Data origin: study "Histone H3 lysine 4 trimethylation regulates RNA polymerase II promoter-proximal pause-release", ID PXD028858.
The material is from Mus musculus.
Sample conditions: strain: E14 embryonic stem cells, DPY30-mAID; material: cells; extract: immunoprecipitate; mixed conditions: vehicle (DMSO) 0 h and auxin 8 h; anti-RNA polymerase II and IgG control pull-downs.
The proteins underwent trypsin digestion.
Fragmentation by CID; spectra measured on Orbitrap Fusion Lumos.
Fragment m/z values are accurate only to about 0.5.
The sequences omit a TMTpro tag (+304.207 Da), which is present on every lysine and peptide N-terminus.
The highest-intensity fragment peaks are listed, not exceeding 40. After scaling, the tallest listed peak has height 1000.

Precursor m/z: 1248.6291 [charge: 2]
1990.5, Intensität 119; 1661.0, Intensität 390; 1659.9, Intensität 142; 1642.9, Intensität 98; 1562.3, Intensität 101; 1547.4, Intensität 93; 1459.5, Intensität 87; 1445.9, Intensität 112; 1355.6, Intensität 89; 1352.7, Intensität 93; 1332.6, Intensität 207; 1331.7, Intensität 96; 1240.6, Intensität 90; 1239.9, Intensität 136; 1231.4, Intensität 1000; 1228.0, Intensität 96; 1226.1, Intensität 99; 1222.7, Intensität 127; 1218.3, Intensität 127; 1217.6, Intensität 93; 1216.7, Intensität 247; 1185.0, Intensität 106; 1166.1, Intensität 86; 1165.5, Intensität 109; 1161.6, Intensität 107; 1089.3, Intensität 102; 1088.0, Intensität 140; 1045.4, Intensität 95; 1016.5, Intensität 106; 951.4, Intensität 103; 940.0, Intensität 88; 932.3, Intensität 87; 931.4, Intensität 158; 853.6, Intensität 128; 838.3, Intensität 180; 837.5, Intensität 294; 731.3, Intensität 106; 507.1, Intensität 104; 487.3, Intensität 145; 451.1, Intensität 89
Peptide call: W(+15.99)NTDNTLGTEITVEDQLAR, low
Marked peaks:
mz,ion
487.3,y4
507.1,b1
731.3,y6
837.5,b4
931.4,y8
932.3,y8 isotope
951.4,b5
1165.5,b7
1222.7,b8
1239.9,prec-H2O^2
1331.7,y12
1642.9,y15-NH3
1659.9,y15